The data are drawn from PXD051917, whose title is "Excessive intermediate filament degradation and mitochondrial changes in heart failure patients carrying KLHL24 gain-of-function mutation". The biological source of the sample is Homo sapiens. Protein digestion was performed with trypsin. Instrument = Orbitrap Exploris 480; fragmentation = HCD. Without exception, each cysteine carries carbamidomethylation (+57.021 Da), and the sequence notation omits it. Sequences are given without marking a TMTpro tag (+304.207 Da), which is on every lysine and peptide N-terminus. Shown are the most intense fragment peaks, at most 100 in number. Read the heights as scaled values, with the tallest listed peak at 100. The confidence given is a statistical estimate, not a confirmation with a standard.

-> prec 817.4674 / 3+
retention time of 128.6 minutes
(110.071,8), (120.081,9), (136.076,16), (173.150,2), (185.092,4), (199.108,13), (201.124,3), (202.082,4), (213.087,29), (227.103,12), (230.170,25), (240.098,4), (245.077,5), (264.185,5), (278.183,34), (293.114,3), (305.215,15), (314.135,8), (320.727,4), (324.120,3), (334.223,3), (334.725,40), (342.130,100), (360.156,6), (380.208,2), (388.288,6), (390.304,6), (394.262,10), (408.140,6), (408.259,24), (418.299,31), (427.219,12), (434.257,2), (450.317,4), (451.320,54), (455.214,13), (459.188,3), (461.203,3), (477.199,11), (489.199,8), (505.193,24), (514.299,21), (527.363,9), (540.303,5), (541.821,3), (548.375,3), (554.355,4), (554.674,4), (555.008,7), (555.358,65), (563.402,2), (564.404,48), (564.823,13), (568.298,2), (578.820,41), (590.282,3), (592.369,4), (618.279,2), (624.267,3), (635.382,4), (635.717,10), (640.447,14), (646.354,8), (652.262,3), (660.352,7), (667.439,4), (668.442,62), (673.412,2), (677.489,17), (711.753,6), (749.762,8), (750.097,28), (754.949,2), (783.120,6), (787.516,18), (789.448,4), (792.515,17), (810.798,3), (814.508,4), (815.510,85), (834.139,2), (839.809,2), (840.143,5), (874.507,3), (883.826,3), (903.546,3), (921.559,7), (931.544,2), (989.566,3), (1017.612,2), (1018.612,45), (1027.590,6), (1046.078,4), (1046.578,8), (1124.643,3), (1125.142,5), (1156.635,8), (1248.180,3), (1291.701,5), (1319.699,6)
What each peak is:
* 451.320 = y(1)
* 564.404 = y(2)
* 677.489 = y(3)
* 792.515 = y(4)
* 921.559 = y(5)
* 1018.612 = y(6)
* 418.299 = b(1)
* 555.358 = b(2)
* 278.183 = b(2)(2+)
* 668.442 = b(3)
* 334.725 = b(3)(2+)
* 815.510 = b(4)
* 408.259 = b(4)(2+)
* 1027.590 = b(6)
* 514.299 = b(6)(2+)
* 1156.635 = b(7)
* 578.820 = b(7)(2+)
* 1319.699 = b(8)
* 660.352 = b(8)(2+)
* 903.546 = y(5)-H2O
* 390.304 = a(1)
* 527.363 = a(2)
* 640.447 = a(3)
* 787.516 = a(4)
* 1291.701 = a(8)
* 185.092 = PD-CO internal
* 199.108 = PE-CO internal
* 213.087 = PD internal
* 227.103 = PE internal
* 245.077 = DE internal
* 293.114 = EY internal
* 324.120 = PDE-H2O internal
* 342.130 = PDE internal
* 360.156 = FPD internal
* 408.140 = DEY internal
* 455.214 = IPED internal
* 489.199 = FPDE internal
* 505.193 = PDEY internal
* 568.298 = PEDIL internal
* 618.279 = PDEYI internal
* 110.071 = H immonium
* 120.081 = F immonium
* 136.076 = Y immonium
* 305.215 = cleaved tag
Potential peptides: {"LHLFPDEYIPEDILK": "confident"}
Chemical formula: C104[13C]14H182N20[15N]4O31
Mass error: +2.0 ppm
Backbone bonds with an ion: 13 of 14
Precursor neutral mass: 2449.380 Da